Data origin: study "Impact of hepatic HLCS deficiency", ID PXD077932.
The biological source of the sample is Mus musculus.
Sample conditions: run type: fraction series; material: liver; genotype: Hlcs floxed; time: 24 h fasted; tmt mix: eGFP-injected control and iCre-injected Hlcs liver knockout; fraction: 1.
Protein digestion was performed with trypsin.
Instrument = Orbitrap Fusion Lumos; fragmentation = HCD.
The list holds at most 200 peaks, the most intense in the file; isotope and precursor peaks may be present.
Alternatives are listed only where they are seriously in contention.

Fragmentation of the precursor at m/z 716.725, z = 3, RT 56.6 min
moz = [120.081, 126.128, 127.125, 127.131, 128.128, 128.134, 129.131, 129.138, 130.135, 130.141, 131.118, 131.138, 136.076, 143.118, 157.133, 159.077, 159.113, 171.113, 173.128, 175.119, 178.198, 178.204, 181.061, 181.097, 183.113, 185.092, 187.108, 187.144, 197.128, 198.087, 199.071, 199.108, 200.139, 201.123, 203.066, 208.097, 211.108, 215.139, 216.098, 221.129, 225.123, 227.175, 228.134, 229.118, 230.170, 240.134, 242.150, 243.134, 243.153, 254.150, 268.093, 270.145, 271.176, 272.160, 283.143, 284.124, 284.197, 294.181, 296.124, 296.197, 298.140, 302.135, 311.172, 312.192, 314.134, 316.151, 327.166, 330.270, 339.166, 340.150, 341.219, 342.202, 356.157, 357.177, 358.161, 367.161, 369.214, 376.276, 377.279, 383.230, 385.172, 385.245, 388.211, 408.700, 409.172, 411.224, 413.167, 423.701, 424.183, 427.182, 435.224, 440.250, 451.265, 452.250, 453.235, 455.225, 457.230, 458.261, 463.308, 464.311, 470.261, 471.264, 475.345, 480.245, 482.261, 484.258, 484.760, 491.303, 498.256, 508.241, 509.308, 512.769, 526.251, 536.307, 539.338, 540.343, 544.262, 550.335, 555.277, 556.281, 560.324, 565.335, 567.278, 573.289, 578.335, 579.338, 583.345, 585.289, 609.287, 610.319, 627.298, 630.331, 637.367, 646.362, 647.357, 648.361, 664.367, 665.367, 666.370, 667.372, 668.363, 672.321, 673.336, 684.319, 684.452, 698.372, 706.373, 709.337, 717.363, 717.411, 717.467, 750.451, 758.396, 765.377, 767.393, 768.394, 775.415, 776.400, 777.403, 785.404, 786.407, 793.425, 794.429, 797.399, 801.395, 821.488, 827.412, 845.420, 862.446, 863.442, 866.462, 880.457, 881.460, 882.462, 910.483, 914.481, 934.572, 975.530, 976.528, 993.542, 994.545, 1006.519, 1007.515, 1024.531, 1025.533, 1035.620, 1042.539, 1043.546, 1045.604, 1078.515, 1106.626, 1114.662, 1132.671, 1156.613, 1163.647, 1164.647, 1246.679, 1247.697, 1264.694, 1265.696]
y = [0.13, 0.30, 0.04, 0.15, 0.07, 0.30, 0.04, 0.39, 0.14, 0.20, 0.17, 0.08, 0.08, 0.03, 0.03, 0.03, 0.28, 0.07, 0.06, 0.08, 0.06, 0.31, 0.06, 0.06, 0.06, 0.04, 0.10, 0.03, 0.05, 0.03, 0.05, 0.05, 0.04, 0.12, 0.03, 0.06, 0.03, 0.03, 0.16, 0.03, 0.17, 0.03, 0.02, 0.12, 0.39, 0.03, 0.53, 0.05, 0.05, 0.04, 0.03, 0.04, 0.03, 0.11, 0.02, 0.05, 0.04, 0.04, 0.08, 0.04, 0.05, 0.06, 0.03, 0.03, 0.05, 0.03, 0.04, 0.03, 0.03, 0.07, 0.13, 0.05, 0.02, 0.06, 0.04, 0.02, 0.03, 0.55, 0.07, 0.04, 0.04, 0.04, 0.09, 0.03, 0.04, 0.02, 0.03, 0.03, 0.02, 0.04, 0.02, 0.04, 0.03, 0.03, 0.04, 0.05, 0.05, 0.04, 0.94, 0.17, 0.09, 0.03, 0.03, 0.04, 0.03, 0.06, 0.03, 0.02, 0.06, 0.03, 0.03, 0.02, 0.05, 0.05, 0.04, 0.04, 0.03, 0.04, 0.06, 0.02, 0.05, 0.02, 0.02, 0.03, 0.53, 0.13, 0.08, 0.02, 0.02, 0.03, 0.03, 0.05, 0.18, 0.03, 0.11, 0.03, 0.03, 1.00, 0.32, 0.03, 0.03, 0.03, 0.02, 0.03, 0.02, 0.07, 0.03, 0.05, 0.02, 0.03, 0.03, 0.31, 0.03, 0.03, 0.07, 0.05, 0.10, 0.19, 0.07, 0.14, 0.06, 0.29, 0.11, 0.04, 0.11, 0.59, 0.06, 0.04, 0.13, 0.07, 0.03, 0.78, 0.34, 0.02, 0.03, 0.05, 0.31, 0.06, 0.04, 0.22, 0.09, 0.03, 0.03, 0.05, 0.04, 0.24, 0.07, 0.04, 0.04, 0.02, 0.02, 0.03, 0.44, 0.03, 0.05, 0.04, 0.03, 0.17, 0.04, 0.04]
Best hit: LQVELDSVTGLLSQSDSK[TMT6plex]
ID confidence: confident
PTMs: a TMT 6/10/11-plex tag on K18 | Calculated mass: 2147.1524 Da | Bonds covered: 16 of 17 | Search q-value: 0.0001 | From protein: Myosin-9 (Myh9, Q8VDD5) | Residues whose order the peaks leave open: L1-Q2
Peak annotations:
reporter ion: 126.128
reporter ion: 127.125
reporter ion: 127.131
reporter ion: 128.128
reporter ion: 128.134
reporter ion: 129.131
reporter ion: 129.138
reporter ion: 130.135
reporter ion: 130.141
reporter ion: 131.138
internal GL-CO: 143.118
internal TG: 159.077
internal SV-CO: 159.113
internal GL: 171.113
internal VT-CO: 173.128
internal VT-H2O: 183.113
internal SV: 187.108
internal SQ-H2O: 198.087
internal QV-CO: 200.139
internal VT: 201.123
internal DS: 203.066
internal VE-H2O: 211.108
internal EL-CO: 215.139
internal SQ: 216.098
b2-NH3+: 225.123
internal LL: 227.175
internal QV: 228.134
internal VE: 229.118
cleaved tag: 230.170
b2+: 242.150
internal EL: 243.134
b2+ isotope: 243.153
internal TGL-H2O: 254.150
internal TGL: 272.160
internal DSV-H2O: 284.124
internal GLL: 284.197
internal LDS-H2O: 298.140
internal DSV: 302.135
internal LDS: 316.151
internal QVE-H2O: 339.166
internal ELD-H2O: 340.150
b3+: 341.219
internal VEL: 342.202
internal QVE: 357.177
internal ELD: 358.161
y1+: 376.276
y1+ isotope: 377.279
internal TGLL: 385.245
y5-H2O++: 388.211
b4-H2O+: 452.250
b4-NH3+: 453.235
internal VELD: 457.230
y2+: 463.308
y2+ isotope: 464.311
b4+: 470.261
b4+ isotope: 471.264
y3-H2O+: 560.324
b5-H2O+: 565.335
y3+: 578.335
y3+ isotope: 579.338
b5+: 583.345
y4-H2O+: 647.357
y4-H2O+ isotope: 648.361
y4+: 665.367
y4+ isotope: 666.370
y4+ 2nd isotope: 667.372
b6+: 698.372
b7-H2O+: 767.393
b7-H2O+ isotope: 768.394
y5-H2O+: 775.415
y5-NH3+: 776.400
y5-NH3+ isotope: 777.403
b7+: 785.404
b7+ isotope: 786.407
y5+: 793.425
y5+ isotope: 794.429
y6-H2O+: 862.446
y6-H2O+ isotope: 863.442
b8-H2O+: 866.462
y6+: 880.457
y6+ isotope: 881.460
y6+ 2nd isotope: 882.462
y7-H2O+: 975.530
y7-H2O+ isotope: 976.528
y7+: 993.542
y7+ isotope: 994.545
b10-H2O+: 1024.531
b10-H2O+ isotope: 1025.533
b10+: 1042.539
b10+ isotope: 1043.546
y8+: 1106.626
y9+: 1163.647
y9+ isotope: 1164.647
y10-H2O+: 1246.679
y10+: 1264.694
y10+ isotope: 1265.696